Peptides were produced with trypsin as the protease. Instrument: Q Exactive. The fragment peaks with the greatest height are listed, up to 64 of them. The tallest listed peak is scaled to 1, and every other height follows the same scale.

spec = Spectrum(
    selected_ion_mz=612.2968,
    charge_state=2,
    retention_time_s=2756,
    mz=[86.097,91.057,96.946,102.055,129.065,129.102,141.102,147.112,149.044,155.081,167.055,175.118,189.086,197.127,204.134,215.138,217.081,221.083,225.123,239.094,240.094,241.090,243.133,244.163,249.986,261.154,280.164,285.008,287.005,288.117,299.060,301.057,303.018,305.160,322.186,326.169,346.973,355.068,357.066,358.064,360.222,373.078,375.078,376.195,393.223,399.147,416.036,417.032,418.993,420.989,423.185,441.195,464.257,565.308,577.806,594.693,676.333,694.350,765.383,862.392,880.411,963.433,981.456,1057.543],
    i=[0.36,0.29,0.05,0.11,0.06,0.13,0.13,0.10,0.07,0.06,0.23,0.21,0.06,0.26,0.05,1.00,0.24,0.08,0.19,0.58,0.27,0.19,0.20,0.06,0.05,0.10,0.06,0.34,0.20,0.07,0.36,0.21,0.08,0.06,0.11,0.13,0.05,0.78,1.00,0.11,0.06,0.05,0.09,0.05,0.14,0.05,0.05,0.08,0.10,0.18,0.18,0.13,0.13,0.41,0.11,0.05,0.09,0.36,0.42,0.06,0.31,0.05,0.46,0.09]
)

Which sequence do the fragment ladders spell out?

Taking the precursor at m/z 612.2968 with its charge of 2+, we get a neutral mass of 1222.579 Da.

Start at 19.018 (water plus a proton) and follow the y series from the C-terminus:
y1 175.118: +156.100 = R
y2 322.186: +147.068 = F
y3 393.223: +71.037 = A
y4 464.257: +71.034 = A
y5 565.308: +101.051 = T
y6 694.350: +129.042 = E
y7 765.383: +71.033 = A
y8 880.411: +115.028 = D
y9 981.456: +101.045 = T
From the final y ion to the whole peptide (MH+): 242.13 = maybe E + L/I, or K + N; order not shown

Reading, N- to C-terminus: <gap 242.13>TDAETAAFR (unresolved stretches are given as masses).

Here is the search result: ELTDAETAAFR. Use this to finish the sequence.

Gap 242.13 -> EL (242.127)
The whole peptide comes to 1222.583 Da, against 1222.579 measured.

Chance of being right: 99%
Explained peaks:
86.097 → immonium L/I
102.055 → a1
175.118 → y1
215.138 → a2
225.123 → b2-H2O
243.133 → b2
288.117 → TDA internal
305.160 → y2-NH3
322.186 → y2
326.169 → b3-H2O
376.195 → y3-NH3
393.223 → y3
441.195 → b4-H2O
464.257 → y4
565.308 → y5
676.333 → y6-H2O
694.350 → y6
765.383 → y7
862.392 → y8-H2O
880.411 → y8
981.456 → y9